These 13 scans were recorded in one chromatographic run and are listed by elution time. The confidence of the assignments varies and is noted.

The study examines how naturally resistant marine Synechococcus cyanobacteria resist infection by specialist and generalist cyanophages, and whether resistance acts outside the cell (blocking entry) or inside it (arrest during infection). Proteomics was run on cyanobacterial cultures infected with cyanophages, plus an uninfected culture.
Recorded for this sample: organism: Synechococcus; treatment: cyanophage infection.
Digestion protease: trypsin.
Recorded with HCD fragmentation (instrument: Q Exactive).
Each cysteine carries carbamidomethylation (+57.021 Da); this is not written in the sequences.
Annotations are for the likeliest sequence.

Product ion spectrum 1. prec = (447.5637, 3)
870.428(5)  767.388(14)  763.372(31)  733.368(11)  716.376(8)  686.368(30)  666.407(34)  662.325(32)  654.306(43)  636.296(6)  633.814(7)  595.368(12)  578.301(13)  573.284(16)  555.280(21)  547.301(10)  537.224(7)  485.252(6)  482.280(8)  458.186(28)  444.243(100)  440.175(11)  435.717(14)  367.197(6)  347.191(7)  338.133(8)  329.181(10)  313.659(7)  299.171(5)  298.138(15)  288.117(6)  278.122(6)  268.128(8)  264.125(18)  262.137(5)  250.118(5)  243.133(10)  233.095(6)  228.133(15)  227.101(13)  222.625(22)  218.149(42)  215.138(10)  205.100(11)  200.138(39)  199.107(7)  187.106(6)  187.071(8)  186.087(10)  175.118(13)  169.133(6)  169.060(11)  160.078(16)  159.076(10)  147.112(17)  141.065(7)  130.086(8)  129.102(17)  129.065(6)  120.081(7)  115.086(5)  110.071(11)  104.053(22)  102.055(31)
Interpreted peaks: E immonium 102.055, H immonium 110.071, y1-H2O 129.102, y1-NH3 130.086, y1 147.112, b2-NH3 169.060, b2 186.087, y2 262.137, y8 2+ 435.717, y9 2+ 485.252, y11 2+ 578.301, y12-NH3 2+ 633.814, y7 733.368, y8 870.428
Assignment: GQSVVHSAAELDK (90%)
PTMs: none

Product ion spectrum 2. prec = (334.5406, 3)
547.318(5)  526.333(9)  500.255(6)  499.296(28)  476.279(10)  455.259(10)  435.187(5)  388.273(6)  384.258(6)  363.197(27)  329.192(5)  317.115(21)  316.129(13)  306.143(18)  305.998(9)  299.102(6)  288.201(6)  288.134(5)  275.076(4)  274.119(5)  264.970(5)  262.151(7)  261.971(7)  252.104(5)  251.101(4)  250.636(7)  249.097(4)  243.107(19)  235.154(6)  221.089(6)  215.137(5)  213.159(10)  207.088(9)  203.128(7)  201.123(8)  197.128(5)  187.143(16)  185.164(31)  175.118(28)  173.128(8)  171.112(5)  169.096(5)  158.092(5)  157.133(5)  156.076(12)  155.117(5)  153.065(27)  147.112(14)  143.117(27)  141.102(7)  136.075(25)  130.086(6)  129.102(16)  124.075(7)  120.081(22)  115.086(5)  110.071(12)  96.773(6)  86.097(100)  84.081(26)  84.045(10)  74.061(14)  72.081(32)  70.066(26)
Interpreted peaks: T immonium 74.061, K-NH3 immonium 84.081, L/I immonium 86.097, y1-NH3 158.092, y1 175.118, y2 262.151, y3 363.197, b4 384.258, y4 476.279, b6 526.333, y5 547.318
Assignment: KAAIAALTSR (99%)
PTMs: none

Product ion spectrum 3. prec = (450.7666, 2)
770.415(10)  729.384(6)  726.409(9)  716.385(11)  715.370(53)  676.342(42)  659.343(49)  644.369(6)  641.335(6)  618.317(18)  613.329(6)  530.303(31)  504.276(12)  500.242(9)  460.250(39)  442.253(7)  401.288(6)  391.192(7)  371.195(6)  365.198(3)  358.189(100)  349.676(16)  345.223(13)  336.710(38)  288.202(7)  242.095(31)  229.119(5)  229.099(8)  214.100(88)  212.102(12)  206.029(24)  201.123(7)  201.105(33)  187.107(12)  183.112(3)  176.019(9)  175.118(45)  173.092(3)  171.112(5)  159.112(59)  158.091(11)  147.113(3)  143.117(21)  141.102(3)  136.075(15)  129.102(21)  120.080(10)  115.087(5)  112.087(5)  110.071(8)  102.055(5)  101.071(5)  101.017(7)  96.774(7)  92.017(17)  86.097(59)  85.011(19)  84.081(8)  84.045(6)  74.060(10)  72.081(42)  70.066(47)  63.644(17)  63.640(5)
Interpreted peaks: L/I immonium 86.097, R-NH3 immonium 112.087, y1-NH3 158.091, y1 175.118, a2 201.123, b2 229.119, y2 288.202, y5 2+ 336.710, y3 401.288, parent-NH3 2+ 442.253, b4 500.242, b5 613.329, b6 726.409, y6-NH3 770.415
Assignment: IDRDILR (45%); else LDRDILR (45%); else something unlisted (10%)
These differ only by I and L, which have the same mass.

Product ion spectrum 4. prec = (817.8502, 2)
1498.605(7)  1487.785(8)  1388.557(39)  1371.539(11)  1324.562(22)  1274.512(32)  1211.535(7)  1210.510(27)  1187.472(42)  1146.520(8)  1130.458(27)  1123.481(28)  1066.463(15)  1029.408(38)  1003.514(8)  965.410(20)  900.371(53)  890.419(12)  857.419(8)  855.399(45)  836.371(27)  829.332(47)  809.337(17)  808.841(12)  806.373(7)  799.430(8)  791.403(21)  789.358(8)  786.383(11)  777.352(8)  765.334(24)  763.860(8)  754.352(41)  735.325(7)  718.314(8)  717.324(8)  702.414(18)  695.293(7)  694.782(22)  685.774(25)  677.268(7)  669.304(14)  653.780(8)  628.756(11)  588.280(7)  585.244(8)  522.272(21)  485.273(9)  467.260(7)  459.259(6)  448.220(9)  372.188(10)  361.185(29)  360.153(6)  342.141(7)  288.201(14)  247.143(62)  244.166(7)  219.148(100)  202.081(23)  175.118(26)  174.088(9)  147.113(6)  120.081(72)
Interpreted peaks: F immonium 120.081, internal NS-CO 174.088, y1 175.118, internal NS 202.081, a2 219.148, b2 247.143, y2 288.201, internal NSGT 360.153, b3 361.185, b4 448.220, y4 522.272, y10-H2O 2+ 585.244, b6-H2O 588.280, y11-H2O 2+ 628.756, y5 669.304, y12-H2O 2+ 685.774, y12 2+ 694.782, b7-H2O 717.324, b7 735.325, y6-CH4SO 765.334, b8 806.373, parent-H2O 2+ 808.841, parent-NH3 2+ 809.337, y6 829.332, y7-CH4SO 836.371, y7 900.371, y8-CH4SO 965.410, y8 1029.408, y9-CH4SO 1066.463, y10-CH4SO 1123.481, y9 1130.458, y10 1187.472, y11-CH4SO 1210.510, y11 1274.512, y12-CH4SO 1324.562, y12-NH3 1371.539, y12 1388.557
Assignment: FVNSGTEACM(+15.99)SM(+15.99)LR (99%)
PTMs: oxidation on M10 and oxidation on M12

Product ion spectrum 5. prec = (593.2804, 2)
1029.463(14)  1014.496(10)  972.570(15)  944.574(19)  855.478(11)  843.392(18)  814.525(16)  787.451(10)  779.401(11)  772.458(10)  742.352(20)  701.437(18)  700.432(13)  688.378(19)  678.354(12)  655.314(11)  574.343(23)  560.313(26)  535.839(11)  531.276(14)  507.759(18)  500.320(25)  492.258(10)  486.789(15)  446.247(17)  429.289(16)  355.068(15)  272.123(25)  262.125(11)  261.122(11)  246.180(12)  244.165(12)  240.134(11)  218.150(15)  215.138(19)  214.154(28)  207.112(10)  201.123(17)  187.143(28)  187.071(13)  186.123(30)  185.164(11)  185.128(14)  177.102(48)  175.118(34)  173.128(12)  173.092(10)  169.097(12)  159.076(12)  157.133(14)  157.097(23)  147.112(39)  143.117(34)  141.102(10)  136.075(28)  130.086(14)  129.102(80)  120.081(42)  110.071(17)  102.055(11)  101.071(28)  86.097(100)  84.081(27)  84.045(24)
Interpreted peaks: a2 129.102, Y immonium 136.075, b2 157.097, y1 175.118, b3 272.123, y4 492.258, y6-CH4SO 678.354, y6 742.352, y7-CH4SO 779.401, y7 843.392, y9 1029.463
Assignment: GVDATSYVAM(+15.99)R (99%)
PTMs: oxidation on M10

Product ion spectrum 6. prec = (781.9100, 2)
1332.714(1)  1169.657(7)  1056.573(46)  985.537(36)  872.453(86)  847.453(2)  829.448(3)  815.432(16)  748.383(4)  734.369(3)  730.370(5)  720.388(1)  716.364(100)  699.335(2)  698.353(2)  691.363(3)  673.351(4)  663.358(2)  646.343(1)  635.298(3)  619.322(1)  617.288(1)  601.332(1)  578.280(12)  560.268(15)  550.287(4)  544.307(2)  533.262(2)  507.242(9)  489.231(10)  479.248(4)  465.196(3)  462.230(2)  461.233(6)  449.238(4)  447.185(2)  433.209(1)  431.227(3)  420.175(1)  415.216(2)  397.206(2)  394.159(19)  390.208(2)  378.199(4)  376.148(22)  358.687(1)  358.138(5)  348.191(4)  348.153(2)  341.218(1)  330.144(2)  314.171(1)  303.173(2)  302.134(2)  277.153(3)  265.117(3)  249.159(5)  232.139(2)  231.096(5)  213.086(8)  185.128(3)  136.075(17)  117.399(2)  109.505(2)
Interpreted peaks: Y immonium 136.075, internal IA 185.128, b2-H2O 213.086, b2 231.096, y2 232.139, internal YI-CO 249.159, internal TY 265.117, internal YI 277.153, y3 303.173, internal ALGV 341.218, internal YIA 348.191, y7 2+ 358.687, b3-H2O 376.148, internal TYI 378.199, y4 390.208, b3 394.159, internal TYIA 449.238, a4 479.248, b4-H2O 489.231, b4 507.242, a5 550.287, b5-H2O 560.268, b5 578.280, b6-H2O 673.351, b6 691.363, y7-H2O 698.353, y7-NH3 699.335, y7 716.364, a7 720.388, b7-H2O 730.370, b7 748.383, y8 815.432, b8-H2O 829.448, b8 847.453, y9 872.453, y10 985.537, y11 1056.573, y12 1169.657, y13 1332.714
Assignment: ETYIALGVPTQSAGR (99%)
PTMs: none

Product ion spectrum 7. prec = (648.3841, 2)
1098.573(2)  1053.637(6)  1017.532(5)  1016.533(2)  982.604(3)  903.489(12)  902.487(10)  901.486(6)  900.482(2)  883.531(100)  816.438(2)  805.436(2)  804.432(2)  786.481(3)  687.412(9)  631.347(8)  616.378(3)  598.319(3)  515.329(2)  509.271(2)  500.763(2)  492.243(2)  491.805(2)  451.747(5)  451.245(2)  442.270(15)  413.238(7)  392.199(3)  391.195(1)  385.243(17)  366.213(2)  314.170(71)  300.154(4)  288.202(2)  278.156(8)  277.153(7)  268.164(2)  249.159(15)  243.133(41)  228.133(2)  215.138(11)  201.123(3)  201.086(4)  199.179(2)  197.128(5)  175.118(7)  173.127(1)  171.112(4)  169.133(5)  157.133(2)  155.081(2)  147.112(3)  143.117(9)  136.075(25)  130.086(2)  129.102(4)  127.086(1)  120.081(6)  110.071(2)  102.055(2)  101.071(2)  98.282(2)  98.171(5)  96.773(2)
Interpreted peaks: Q immonium 101.071, E immonium 102.055, internal AV-CO 143.117, internal VP-CO 169.133, internal AV 171.112, internal TV-CO 173.127, y1 175.118, internal VP 197.128, internal EA 201.086, internal TV 201.123, a2 215.138, internal VQ 228.133, b2 243.133, internal AVP 268.164, y2 288.202, internal EAV 300.154, b3 314.170, a4 385.243, b4 413.238, y8 2+ 442.270, y9 2+ 491.805, y4 515.329, y5 616.378, y6 687.412, y7 786.481, y8 883.531, y9 982.604, y10 1053.637
Assignment: LEAVPVATVQLR (99%)
PTMs: none

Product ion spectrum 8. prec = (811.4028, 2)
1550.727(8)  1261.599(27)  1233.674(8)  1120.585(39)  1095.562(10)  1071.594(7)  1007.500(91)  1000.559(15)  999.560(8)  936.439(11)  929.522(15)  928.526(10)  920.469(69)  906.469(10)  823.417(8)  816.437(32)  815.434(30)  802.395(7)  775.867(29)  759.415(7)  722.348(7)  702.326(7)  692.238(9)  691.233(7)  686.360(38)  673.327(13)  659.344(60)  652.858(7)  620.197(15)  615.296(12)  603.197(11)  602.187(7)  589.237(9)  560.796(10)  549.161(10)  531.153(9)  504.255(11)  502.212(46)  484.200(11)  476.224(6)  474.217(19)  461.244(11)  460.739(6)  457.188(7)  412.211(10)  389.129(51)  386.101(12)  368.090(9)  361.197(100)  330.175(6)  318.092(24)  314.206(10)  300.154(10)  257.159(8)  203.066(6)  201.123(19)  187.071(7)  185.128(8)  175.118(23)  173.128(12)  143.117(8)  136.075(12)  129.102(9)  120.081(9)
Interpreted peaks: internal IS-CO 173.128, y1 175.118, internal AL 185.128, internal DA 187.071, internal IS 201.123, b2 203.066, internal DAL 300.154, internal LIS 314.206, b3 318.092, y2 361.197, b4 389.129, y7 2+ 460.739, a5 474.217, y3 476.224, b5-H2O 484.200, b5 502.212, y8 2+ 504.255, y9 2+ 560.796, b6 615.296, y11 2+ 652.858, y5 686.360, b7 702.326, parent-H2O 2+ 802.395, y6 823.417, y7 920.469, b9 936.439, y8 1007.500, y9 1120.585, y10 1233.674, b12 1261.599
Assignment: SDDALISPHPLDWR (99%)
PTMs: none

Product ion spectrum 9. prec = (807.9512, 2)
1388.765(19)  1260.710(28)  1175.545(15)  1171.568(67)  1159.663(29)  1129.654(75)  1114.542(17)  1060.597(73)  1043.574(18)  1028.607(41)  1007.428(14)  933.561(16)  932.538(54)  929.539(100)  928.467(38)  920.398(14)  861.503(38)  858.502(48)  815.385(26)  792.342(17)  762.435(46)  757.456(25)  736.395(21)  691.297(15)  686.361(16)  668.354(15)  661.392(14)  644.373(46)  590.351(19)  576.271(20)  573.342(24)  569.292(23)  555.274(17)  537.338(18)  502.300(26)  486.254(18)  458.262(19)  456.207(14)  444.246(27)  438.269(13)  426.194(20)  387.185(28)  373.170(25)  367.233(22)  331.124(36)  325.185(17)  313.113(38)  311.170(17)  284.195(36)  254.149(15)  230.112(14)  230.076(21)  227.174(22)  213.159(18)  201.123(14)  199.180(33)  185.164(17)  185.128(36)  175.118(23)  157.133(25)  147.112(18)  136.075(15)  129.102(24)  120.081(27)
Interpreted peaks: y1-H2O 129.102, y1 147.112, a2 157.133, b2 185.128, b3-H2O 254.149, internal ASDV 373.170, b4 387.185, a5 458.262, b5 486.254, y5 502.300, b6-H2O 569.292, y7 644.373, b7-H2O 668.354, y8 757.456, y9 858.502, y10 929.539, y11 1028.607, y12 1129.654
Assignment: IASDVTVATIAAGAVQK (90%)
PTMs: none
Further peaks fit a co-eluting peptide: LLGATVQAVTAGTATLK (2+, m/z 807.97): b2 227.174, b3 284.195, y6 590.351, y8 762.435, y9 861.503, y10 932.538, y11 1060.597, y12 1159.663, y13 1260.710, y15 1388.765

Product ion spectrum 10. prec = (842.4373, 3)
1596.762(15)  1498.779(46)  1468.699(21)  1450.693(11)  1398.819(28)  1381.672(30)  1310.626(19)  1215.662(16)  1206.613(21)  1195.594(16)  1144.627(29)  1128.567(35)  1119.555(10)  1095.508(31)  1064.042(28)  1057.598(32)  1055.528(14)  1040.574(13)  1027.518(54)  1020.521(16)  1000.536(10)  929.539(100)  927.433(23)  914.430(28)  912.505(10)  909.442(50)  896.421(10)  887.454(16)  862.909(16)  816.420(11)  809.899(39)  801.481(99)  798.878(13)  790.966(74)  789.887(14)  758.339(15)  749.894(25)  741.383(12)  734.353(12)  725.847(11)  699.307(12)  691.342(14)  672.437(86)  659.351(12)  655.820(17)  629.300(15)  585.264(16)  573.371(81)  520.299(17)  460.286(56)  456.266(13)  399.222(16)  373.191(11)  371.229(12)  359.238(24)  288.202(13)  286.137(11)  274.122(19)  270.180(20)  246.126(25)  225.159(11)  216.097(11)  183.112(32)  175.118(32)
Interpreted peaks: y1 175.118, internal SQ 216.097, b3 270.180, internal GVE 286.137, y2 288.202, y3 359.238, a4 371.229, b4 399.222, y8-H2O 2+ 456.266, y4 460.286, y9-H2O 2+ 520.299, y5 573.371, b13 2+ 655.820, y6 672.437, b14 2+ 691.342, b15-H2O 2+ 725.847, y14-NH3 2+ 741.383, y14 2+ 749.894, b16-H2O 2+ 789.887, b16 2+ 798.878, y7 801.481, b17 2+ 862.909, b9-H2O 896.421, y8-NH3 912.505, b9 914.430, b18 2+ 927.433, y8 929.539, y19 2+ 1020.521, b10 1027.518, y9-NH3 1040.574, y20-NH3 2+ 1055.528, y9 1057.598, y20 2+ 1064.042, b22 2+ 1119.555, y21 2+ 1128.567, y10 1144.627, b12 1195.594, y23 2+ 1206.613, y11 1215.662, b13 1310.626, b14 1381.672, b15-H2O 1450.693, b15 1468.699, y14 1498.779, b16 1596.762
Assignment: IGVESFGSHLPADASQQEVLTAIR (99%)
PTMs: none

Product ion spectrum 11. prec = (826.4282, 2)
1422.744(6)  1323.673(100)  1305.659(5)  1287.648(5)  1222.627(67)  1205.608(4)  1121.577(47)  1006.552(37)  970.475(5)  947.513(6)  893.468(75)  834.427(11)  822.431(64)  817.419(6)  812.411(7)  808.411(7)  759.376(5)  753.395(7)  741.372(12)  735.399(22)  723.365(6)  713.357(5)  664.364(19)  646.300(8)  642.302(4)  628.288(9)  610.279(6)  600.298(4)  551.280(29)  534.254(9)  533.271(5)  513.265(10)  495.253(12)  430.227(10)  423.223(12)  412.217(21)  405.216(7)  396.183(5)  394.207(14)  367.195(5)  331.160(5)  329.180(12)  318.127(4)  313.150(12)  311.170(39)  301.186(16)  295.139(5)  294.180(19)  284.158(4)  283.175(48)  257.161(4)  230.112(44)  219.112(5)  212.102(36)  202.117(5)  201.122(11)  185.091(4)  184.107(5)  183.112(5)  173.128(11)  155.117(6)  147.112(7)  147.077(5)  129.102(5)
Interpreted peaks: y1-H2O 129.102, y1 147.112, internal TV-CO 173.128, internal TV-H2O 183.112, internal TV 201.122, a3 202.117, b3-H2O 212.102, b3 230.112, y2 294.180, a4 301.186, b4-H2O 311.170, internal TTD 318.127, b4 329.180, b5-H2O 412.217, y3 423.223, b5 430.227, b6-H2O 513.265, y4-H2O 533.271, y4-NH3 534.254, y4 551.280, b7-H2O 628.288, b7 646.300, y5 664.364, y6 735.399, b8-H2O 741.372, y14-H2O 2+ 753.395, b9-H2O 812.411, parent-H2O 2+ 817.419, y7 822.431, y8 893.468, b11-H2O 970.475, y9 1006.552, y10 1121.577, y11-NH3 1205.608, y11 1222.627, y12-H2O 1305.659, y12 1323.673, y13 1422.744
Assignment: AGTVTTDLASAIQEFK (99%)
PTMs: none

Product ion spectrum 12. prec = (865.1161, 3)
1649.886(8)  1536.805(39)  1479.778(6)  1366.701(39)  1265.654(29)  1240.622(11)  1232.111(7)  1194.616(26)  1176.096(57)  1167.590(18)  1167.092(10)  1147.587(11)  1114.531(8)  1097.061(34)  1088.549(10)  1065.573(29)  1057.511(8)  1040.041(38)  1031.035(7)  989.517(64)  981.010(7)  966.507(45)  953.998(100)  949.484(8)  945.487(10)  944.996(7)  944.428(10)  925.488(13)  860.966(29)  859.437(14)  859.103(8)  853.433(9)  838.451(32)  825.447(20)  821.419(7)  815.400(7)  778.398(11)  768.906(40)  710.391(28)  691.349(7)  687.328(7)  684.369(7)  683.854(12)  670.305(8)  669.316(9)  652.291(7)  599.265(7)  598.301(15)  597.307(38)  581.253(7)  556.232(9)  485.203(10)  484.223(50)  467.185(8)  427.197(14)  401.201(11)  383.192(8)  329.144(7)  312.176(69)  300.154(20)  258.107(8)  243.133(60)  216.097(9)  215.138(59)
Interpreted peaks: a2 215.138, internal TN 216.097, b2 243.133, internal AGE 258.107, b3 300.154, y2 312.176, internal AGEA 329.144, b4-H2O 383.192, b4 401.201, y4 484.223, y5 597.307, b6-NH3 599.265, b7-H2O 669.316, b7-NH3 670.305, y12 2+ 683.854, b7 687.328, y6 710.391, y14 2+ 768.906, y7-NH3 821.419, y15 2+ 825.447, y7 838.451, parent-H2O 3+ 859.103, parent-NH3 3+ 859.437, y16 2+ 860.966, y17 2+ 925.488, b10 944.428, y18-H2O 2+ 944.996, y18-NH3 2+ 945.487, y8-NH3 949.484, y18 2+ 953.998, y8 966.507, y19-NH3 2+ 981.010, y19 2+ 989.517, y20-H2O 2+ 1031.035, y20 2+ 1040.041, b11 1057.511, y9 1065.573, y21-NH3 2+ 1088.549, y21 2+ 1097.061, b12 1114.531, y22 2+ 1147.587, y23-H2O 2+ 1167.092, y23-NH3 2+ 1167.590, y23 2+ 1176.096, y10 1194.616, y24-NH3 2+ 1232.111, y24 2+ 1240.622, y11 1265.654, y12 1366.701, y13 1479.778, y14 1536.805, y15 1649.886
Assignment: IEGTNTAGEAIGLTAEVQQLLGDHR (90%)
PTMs: none

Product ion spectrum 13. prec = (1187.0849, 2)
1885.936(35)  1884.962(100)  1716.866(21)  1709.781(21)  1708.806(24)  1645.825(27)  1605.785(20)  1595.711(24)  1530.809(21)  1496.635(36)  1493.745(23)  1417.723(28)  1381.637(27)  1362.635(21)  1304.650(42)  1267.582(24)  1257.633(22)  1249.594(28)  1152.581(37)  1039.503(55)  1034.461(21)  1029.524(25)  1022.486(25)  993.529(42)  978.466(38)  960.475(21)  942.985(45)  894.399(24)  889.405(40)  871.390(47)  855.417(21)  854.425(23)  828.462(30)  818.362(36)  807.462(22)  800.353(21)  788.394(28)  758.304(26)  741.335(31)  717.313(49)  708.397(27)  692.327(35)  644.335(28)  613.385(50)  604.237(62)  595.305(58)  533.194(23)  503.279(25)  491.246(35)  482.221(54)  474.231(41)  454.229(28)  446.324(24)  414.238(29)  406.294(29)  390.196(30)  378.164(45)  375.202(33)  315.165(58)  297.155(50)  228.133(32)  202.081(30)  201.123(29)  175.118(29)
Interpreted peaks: internal INS-H2O 297.155, internal INS 315.165, internal DYV 378.164, y4 390.196, internal LDYV 491.246, y5 503.279, b5 533.194, b6 604.237, b7 717.313, b8-H2O 800.353, b8 818.362, b9-H2O 871.390, b9 889.405, y9 993.529, b10-H2O 1034.461, b12 1267.582, y12-NH3 1304.650, b13-H2O 1362.635, b14 1493.745
Assignment: DMSAQALTAYNTLLDYVINSLG (90%)
PTMs: none